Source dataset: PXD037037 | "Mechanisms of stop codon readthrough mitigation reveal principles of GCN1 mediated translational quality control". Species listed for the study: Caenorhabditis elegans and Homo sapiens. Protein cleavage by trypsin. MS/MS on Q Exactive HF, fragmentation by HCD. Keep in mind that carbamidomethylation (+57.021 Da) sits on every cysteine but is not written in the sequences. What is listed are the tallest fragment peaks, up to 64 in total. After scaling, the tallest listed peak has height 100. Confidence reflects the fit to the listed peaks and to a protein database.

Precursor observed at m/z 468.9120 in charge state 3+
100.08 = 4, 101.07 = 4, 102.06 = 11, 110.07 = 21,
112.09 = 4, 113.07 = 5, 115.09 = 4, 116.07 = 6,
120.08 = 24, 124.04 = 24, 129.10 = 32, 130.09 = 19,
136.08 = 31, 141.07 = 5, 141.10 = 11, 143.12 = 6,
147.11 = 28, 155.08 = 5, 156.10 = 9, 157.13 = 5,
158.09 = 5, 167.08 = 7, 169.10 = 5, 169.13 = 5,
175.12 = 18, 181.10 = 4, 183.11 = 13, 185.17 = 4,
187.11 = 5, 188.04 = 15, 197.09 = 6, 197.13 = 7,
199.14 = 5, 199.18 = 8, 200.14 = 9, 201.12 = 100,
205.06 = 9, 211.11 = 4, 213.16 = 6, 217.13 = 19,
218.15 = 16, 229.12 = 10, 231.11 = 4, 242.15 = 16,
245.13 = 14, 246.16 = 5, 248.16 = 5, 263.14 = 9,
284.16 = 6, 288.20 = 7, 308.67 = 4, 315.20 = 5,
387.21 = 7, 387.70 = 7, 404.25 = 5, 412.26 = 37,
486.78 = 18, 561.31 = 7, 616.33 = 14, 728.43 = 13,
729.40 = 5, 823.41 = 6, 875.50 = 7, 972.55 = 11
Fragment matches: y1 +K 147.11, y2 +A 218.15, y3 +P 315.20, y4 +P 412.26, y7 +STK 728.43, y8 +F 875.50, y9 +P 972.55, y9++ 486.78, b2 +DI 229.12, y1-H2O 129.10, y1-NH3 130.09, y2-H2O 200.14, b2-H2O 211.11, a2 201.12, Imm-F 120.08
Sequence: DIGM[+15.9949]PFSTKPPAK 0.99
PTMs: oxidation on M4; Molecular formula: C63H101N15O19S; Matched intensity: 44%; Bond coverage: 8 of 12; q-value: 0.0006; From protein: HTH cro/C1-type domain-containing protein (mbf-1, Q9XTV4); Precursor neutral mass: 1403.714 Da; Residues whose order the peaks leave open: D1-I2, G3-M4, S7-K9